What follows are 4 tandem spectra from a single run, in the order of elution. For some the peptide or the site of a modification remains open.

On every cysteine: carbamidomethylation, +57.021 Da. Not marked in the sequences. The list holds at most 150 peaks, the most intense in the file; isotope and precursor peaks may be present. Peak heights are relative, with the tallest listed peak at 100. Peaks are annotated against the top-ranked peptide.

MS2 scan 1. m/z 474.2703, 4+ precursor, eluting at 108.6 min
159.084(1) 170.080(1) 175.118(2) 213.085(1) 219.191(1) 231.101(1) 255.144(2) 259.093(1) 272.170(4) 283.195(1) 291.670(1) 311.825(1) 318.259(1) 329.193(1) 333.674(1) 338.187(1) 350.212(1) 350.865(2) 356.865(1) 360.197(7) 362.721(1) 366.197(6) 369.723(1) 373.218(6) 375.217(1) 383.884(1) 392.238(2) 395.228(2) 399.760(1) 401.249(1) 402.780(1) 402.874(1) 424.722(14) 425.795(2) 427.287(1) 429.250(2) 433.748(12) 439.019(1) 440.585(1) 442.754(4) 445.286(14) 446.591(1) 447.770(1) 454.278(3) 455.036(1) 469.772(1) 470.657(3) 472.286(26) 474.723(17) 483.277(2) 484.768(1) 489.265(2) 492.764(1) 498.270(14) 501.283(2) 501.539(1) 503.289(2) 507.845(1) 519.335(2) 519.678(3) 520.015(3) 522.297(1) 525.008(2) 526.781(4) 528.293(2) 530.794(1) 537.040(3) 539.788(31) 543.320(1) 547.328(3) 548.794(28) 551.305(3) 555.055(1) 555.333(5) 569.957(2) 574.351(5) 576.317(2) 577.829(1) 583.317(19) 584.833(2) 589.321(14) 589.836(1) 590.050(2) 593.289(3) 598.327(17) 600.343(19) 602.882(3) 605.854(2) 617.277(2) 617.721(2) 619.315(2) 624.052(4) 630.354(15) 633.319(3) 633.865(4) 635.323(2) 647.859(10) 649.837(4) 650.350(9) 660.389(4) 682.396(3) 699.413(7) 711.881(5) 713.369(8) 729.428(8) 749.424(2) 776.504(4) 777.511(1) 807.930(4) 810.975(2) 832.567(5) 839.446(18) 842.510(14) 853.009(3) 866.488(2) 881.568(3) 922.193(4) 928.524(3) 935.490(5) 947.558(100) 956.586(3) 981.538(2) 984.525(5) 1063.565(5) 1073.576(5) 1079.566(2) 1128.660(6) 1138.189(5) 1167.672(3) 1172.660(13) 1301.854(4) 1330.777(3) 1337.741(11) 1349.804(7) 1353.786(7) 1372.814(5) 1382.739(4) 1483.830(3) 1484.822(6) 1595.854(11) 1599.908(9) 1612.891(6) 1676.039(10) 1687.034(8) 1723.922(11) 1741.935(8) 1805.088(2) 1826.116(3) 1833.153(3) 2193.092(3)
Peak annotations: -
Sequences that fit: no reliable match

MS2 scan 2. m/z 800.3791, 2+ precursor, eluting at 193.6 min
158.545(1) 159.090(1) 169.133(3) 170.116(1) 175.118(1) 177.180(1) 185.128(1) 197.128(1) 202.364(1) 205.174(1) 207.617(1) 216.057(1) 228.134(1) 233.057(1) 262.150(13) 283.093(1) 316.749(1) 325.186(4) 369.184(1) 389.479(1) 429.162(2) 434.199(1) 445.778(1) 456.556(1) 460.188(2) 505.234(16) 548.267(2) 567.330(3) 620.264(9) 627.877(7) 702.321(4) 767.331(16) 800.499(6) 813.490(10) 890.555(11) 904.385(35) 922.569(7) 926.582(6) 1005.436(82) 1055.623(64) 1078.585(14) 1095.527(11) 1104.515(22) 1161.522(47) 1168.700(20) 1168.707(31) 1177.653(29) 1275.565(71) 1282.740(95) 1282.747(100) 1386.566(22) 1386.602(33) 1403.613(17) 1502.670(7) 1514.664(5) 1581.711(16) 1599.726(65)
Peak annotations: y1 +R 175.118; y2 +S 262.150; y4 +GD 434.199; y5 +A 505.234; y6 +D 620.264; y7 +F 767.331; y8 +H 904.385; y9 +T 1005.436; y10 +V 1104.515; y11 +G 1161.522; y12 +N 1275.565; y13 +Q 1403.613; y13^2 702.321; y14 +V 1502.670; b2 +PV 197.128; b3 +Q 325.186; b10 1095.527; b10^2 548.267; y13-17 1386.602; a2 169.133; int. VQ 228.134
Sequences that fit:
1) PVQNGVTHFDAGDSR | secure, 99%

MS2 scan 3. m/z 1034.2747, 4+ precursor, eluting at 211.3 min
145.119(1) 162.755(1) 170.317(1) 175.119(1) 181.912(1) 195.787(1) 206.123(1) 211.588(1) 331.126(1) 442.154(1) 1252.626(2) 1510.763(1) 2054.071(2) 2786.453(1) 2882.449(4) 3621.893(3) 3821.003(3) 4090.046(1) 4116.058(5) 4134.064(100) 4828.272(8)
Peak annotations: y1 +R 175.119; b27 2882.449; y26-18^2 1510.763
Sequences that fit:
1) QPEVAAGEILSRPSLDLDQLYLMGGVEVICNEYARAR isolated at M+1 | uncertain, 45%
2) QPEVAAGEILSRPSLDLDQLYLMGGVEVICN[Deamidated]EYARAR | outside chance, 15%
A deamidated peptide is hard to tell from a heavier isotope of the unmodified one.

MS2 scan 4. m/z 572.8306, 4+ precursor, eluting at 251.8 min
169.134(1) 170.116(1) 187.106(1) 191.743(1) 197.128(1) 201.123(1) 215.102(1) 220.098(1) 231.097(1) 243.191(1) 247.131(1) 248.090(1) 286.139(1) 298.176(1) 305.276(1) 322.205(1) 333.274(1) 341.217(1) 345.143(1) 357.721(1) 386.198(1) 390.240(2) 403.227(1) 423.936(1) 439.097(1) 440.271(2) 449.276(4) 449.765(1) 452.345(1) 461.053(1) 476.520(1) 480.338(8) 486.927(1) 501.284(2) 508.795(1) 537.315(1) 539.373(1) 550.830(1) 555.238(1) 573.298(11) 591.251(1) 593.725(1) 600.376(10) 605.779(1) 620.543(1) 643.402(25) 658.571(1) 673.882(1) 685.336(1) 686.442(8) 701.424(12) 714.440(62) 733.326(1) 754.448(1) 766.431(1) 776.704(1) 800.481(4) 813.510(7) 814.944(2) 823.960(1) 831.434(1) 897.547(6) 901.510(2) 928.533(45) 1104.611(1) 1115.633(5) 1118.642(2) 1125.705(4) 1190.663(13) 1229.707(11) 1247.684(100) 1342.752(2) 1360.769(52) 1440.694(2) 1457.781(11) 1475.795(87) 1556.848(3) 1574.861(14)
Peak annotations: -
Sequences that fit: no confident match

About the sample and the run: Material from Physcomitrium patens was analysed. Digest: trypsin. The measurements were made on LTQ Orbitrap Velos.